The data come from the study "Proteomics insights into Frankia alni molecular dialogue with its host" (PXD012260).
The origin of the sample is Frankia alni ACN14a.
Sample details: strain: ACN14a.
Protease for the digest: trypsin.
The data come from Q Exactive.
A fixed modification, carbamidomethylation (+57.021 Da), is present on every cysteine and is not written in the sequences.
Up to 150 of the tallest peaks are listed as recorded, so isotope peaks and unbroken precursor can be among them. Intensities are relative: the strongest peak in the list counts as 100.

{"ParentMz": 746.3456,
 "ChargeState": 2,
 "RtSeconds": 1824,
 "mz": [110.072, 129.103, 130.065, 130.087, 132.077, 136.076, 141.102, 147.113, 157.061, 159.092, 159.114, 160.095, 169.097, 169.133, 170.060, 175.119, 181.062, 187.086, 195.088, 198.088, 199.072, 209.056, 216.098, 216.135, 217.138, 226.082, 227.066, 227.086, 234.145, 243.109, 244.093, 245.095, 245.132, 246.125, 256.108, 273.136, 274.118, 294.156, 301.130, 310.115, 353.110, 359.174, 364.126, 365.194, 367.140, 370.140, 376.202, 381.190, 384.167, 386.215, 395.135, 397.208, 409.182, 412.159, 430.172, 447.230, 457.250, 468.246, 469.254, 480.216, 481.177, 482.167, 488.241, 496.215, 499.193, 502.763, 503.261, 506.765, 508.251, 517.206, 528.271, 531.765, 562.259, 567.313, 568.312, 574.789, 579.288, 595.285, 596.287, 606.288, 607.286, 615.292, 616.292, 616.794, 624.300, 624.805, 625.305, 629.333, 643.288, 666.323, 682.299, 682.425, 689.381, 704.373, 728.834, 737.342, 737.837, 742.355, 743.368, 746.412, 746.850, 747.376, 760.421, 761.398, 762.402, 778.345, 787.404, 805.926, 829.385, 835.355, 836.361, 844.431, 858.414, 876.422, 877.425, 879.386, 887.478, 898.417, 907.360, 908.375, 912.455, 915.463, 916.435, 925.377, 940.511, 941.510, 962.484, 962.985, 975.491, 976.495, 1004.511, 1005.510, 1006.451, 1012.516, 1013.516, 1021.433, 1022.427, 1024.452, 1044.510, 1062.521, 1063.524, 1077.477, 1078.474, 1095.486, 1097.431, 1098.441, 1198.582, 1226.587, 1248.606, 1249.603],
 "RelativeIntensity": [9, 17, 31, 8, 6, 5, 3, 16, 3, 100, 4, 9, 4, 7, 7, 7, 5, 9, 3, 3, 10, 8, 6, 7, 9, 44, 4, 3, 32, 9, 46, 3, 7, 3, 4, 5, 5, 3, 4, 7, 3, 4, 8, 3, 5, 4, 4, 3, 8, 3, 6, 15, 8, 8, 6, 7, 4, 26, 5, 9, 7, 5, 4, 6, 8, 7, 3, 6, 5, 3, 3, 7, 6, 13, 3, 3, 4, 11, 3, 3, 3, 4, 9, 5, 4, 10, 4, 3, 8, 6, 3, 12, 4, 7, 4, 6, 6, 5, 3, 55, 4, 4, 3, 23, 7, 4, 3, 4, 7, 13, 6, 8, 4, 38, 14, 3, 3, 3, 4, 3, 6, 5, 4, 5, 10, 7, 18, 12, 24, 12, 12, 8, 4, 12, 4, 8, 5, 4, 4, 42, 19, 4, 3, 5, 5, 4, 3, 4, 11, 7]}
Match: ENWSVDGHVAYSK 99%
Mass error: -1.6 ppm; Bonds covered: 11 of 12; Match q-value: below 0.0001; From protein: Cytochrome bc1 complex Rieske iron-sulfur subunit (qcrA, Q0RFJ3); Precursor neutral mass: 1490.677 Da
Fragment matches: 147.113 [y1] | 234.145 [y2] | 397.208 [y3] | 468.246 [y4] | 567.313 [y5] | 704.373 [y6] | 761.398 [y7] | 876.422 [y8] | 975.491 [y9] | 1062.521 [y10] | 531.765 [y10 2+] | 1248.606 [y11] | 624.805 [y11 2+] | 244.093 [b2] | 430.172 [b3] | 517.206 [b4] | 925.377 [b8] | 1024.452 [b9] | 1095.486 [b10] | 129.103 [y1-H2O] | 130.087 [y1-NH3] | 216.135 [y2-H2O] | 858.414 [y8-H2O] | 1044.510 [y10-H2O] | 616.292 [y11-NH3 2+] | 226.082 [b2-H2O] | 227.066 [b2-NH3] | 412.159 [b3-H2O] | 499.193 [b4-H2O] | 1077.477 [b10-H2O] | 216.098 [a2] | 737.342 [precursor-H2O 2+] | 195.088 [int(GH)] | 246.125 [int(WS-CO)] | 256.108 [int(WS-H2O)] | 273.136 [int(NW-CO)] | 274.118 [int(WS)] | 294.156 [int(GHV)] | 301.130 [int(NW)] | 310.115 [int(DGH)] | 365.194 [int(GHVA)] | 409.182 [int(VDGH)] | 110.072 [immonium H] | 136.076 [immonium Y] | 159.092 [immonium W] | 160.095 [immonium W iso1] | 227.086 [b2-H2O iso1] | 245.095 [b2 iso1] | 568.312 [y5 iso1] | 616.794 [y11-NH3 2+ iso1] | 625.305 [y11 2+ iso1] | 737.837 [precursor-H2O 2+ iso1] | 762.402 [y7 iso1] | 877.425 [y8 iso1] | 976.495 [y9 iso1] | 1063.524 [y10 iso1] | 1078.474 [b10-H2O iso1] | 1249.603 [y11 iso1]